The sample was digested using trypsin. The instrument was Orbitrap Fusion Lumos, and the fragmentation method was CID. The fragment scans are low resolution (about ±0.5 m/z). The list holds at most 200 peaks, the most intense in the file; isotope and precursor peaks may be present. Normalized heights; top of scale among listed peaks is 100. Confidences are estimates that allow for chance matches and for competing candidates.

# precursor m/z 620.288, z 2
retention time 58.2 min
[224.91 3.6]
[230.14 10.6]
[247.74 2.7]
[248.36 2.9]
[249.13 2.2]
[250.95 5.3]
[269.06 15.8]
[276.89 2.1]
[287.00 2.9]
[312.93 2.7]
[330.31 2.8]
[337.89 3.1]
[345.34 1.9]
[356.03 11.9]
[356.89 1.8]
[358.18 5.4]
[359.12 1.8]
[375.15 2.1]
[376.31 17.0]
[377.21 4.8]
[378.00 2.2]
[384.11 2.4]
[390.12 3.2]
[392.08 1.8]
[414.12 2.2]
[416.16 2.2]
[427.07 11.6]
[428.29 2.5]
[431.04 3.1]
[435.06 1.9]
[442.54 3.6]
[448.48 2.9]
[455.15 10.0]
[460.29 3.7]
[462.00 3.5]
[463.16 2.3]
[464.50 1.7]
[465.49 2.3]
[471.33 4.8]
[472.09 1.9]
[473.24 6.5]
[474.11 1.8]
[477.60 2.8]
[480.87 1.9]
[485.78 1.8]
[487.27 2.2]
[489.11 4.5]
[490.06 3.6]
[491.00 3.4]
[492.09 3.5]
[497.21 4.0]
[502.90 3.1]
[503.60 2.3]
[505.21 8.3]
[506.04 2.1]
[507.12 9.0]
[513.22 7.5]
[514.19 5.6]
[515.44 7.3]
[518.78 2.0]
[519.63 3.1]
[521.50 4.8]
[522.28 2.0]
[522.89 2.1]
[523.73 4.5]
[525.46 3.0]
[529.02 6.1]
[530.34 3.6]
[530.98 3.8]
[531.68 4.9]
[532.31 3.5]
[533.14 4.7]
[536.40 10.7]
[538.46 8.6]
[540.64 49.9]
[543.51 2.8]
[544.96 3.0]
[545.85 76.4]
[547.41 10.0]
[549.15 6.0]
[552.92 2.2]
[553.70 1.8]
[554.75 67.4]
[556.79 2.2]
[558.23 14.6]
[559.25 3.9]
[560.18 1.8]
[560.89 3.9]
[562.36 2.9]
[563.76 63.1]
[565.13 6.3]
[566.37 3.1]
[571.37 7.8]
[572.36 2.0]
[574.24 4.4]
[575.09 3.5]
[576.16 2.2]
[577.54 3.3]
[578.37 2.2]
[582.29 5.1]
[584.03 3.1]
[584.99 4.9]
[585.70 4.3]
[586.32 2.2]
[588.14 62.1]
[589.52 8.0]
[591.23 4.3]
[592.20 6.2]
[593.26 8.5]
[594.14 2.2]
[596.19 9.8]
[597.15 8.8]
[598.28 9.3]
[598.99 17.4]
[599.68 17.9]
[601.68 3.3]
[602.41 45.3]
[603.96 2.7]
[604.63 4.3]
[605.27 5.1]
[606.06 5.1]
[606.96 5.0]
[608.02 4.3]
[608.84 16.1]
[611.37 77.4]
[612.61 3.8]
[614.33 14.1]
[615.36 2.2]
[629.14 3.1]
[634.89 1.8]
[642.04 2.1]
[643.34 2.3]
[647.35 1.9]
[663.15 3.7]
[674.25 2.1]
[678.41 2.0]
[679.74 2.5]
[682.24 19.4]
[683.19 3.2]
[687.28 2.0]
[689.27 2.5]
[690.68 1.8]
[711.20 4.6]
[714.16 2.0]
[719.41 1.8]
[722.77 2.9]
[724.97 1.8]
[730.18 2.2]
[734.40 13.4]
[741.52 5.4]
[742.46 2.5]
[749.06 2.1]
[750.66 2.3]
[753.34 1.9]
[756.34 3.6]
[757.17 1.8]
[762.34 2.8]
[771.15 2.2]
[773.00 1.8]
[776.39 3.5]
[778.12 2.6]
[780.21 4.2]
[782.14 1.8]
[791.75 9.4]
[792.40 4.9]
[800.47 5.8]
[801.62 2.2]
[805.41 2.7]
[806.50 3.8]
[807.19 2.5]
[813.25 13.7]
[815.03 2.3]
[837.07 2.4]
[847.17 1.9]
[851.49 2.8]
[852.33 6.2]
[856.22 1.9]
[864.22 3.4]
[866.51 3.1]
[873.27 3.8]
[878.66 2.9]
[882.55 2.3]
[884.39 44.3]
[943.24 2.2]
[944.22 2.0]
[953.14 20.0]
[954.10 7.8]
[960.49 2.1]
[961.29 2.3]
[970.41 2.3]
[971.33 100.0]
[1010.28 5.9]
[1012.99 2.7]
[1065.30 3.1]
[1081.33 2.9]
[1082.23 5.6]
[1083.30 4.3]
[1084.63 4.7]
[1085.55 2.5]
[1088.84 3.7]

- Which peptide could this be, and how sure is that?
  {"(tmt)-C(cam)YEMASHL": "98%"}

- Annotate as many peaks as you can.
  269.06 = y2; 356.03 = y3; 356.89 = y3 isotope; 390.12 = b1; 427.07 = y4; 554.75 = b7 2+; 558.23 = y5; 559.25 = y5 isotope; 611.37 = prec-H2O 2+; 682.24 = b3; 683.19 = b3 isotope; 813.25 = b4; 884.39 = b5; 971.33 = b6

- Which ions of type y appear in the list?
  y2, y3, y4 and y5.

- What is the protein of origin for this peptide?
  Profilin-1 (Pfn1, P62962), residues 128 to 135.

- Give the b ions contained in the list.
  b1, b3, b4, b5, b6 and b7.

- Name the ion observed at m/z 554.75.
  Peak m/z 554.75 -> b7 2+: the first 7 residues (CYEMASH), charge 2+.